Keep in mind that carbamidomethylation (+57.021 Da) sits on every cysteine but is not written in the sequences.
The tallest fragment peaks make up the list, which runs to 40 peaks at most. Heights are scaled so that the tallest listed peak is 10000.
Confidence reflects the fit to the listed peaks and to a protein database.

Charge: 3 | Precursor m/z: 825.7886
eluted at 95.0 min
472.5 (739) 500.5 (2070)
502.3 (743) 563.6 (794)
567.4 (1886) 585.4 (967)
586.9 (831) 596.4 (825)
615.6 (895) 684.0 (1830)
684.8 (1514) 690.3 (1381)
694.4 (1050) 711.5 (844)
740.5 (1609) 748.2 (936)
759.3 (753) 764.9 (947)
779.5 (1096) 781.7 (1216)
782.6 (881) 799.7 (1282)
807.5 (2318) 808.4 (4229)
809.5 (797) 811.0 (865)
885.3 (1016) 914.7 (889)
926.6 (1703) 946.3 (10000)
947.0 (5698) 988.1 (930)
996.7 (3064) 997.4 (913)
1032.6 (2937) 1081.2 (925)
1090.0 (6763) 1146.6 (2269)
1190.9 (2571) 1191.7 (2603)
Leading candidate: LALDATPEGLDRPLVDALLEPTR
Reliability: 0.99
Calculated monoisotopic mass: 2474.3381 Da; Error: +2.4 ppm; Share of listed intensity explained: 38%; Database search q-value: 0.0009; Organism: Myxococcus xanthus
Matched peaks: 946.3 y17^2; 1090.0 y20^2; 996.7 y18^2; 567.4 b6-18; 690.3 y12^2; 781.7 b15^2; 585.4 b6; 748.2 y13^2; 615.6 y5; 914.7 y8; 502.3 y4

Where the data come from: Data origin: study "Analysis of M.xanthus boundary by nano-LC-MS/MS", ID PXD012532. Taxonomy: Myxococcus xanthus DK 1622. Sample conditions: strain: DK1622; material: colony cells from interaction zone; medium: CTT agar (1.5%); pairing: wild type with wild type (non-boundary); genotype: wild type. The proteins underwent trypsin digestion. Acquisition details: instrument LTQ Orbitrap Velos, fragmentation CID. Expect fragment mass errors of up to 0.5 m/z.